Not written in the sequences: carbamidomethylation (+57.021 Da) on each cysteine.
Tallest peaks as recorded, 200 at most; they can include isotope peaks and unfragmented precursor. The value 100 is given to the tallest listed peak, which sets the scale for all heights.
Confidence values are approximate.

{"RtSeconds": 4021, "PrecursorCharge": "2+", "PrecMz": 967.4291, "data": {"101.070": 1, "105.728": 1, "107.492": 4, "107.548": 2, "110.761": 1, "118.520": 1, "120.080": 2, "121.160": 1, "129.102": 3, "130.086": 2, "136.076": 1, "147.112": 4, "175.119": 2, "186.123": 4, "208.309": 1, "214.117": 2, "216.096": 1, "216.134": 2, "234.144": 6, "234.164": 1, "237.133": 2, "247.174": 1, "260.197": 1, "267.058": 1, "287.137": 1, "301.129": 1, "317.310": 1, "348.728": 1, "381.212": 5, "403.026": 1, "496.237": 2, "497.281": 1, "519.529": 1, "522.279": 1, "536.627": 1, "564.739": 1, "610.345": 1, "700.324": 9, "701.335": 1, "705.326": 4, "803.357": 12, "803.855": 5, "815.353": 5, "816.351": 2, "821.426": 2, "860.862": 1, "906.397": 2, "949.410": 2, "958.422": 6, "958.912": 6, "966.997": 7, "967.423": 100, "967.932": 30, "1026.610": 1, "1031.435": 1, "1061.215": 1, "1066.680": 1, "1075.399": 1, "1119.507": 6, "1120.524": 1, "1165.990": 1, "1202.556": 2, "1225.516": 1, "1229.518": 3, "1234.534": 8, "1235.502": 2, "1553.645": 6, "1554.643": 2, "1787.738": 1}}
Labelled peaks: y1 +K 147.112 | y2 +S 234.144 | y3 +F 381.212 | y4 +D 496.237 | y6 +GF 700.324 | y7 +N[Deamidated] 815.353 | y9 +TD 1031.435 | y11 +PT 1229.518 | y14(2+) +GYR 803.357 | y15(2+) +D 860.862 | b2 +NV 214.117 | b6 705.326 | b10 1119.507 | b11 +N[Deamidated] 1234.534 | b14 +GFD 1553.645 | b16 +FS 1787.738 | y1-H2O 129.102 | y1-NH3 130.086 | y2-H2O 216.134 | a2 186.123 | prec-H2O(2+) 958.422 | prec-NH3(2+) 958.912 | prec(2+) 967.423 | immonium F 120.080 | immonium Y 136.076 | y14(2+) 13C 803.855 | y7 13C 816.351 | prec(2+) 13C 967.932 | b14 13C 1554.643
Suggested sequence: NVDGYRPTTDN[Deamidated]GFDFSK
How sure: almost certain
Modified residues: deamidation on N11
Formula: C84H120N22O31
Calculated mass: 1932.8490 Da
Bond coverage: 10 of 16
From protein: Alkaline/neutral invertase (AXG93_2528s2080, A0A176WNW2)
Protein positions: 23-39
Protein's organism: Marchantia polymorpha

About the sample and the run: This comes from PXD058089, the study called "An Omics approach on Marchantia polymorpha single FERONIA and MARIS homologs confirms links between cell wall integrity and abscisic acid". Taxon: Marchantia polymorpha. The sample: run type: fraction series; material: thallus with rhizoids; pooled conditions: Tak-1, Tak-2, Mpfer-1, Mpmri-1; extract: strong cation exchange fractionation; fraction: SCX fraction 6. Enzyme: trypsin. Acquisition details: instrument Q Exactive Plus, fragmentation HCD.